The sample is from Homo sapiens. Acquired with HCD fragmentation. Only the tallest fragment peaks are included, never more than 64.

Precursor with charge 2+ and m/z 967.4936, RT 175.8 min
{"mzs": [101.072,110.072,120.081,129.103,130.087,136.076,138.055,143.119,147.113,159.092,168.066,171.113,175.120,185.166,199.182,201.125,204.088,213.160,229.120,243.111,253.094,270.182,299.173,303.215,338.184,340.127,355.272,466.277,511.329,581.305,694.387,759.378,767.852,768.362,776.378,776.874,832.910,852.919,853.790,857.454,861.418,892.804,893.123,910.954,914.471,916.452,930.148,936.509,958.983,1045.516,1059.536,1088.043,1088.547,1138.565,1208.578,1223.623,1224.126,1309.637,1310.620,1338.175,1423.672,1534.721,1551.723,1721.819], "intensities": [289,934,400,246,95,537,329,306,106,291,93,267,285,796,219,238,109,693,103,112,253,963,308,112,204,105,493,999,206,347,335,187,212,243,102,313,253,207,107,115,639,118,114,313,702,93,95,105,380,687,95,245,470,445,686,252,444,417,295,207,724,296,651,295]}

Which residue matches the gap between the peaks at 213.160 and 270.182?
The spacing comes out at 57.022. That corresponds to glycine (G), residue mass 57.021.

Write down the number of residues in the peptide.
Its length is 16 residues.

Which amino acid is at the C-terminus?
Lysine (K).

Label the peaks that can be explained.
y1	147.11
y2	303.22
y3	466.28
y4	581.31
y5	694.39
y6	857.45
y7	914.47
y8	1045.52
y9	1208.58
y10	1309.64
y11	1423.67
y12	1551.72
y12++	776.38
y13++	832.91
y14	1721.82
y14++	861.42
y15++	910.95
b2	213.16
b3	270.18
b5	511.33
y1-H2O	129.10
y1-NH3	130.09
y12-NH3++	767.85
b10-H2O	1059.54
a2	185.17
precursor-NH3++	958.98
internal GL-CO	143.12
internal GL	171.11
internal LD-CO	201.13
internal LD	229.12
internal QN	243.11
internal GLQ	299.17
immonium Q	101.07
immonium Y	136.08

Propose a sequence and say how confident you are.
* LVGLQNTYMGYLDYRK (very strong, 99%)

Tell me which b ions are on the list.
b2, b3 and b5.

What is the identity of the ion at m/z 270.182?
The ion b3 accounts for m/z 270.182: the first 3 residues (LVG), charge 1+.

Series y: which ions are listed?
y1, y2, y3, y4, y5, y6, y7, y8, y9, y10, y11, y12, y13, y14 and y15.

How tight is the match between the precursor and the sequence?
Calculated m/z: 967.4957; error: -2.1 ppm.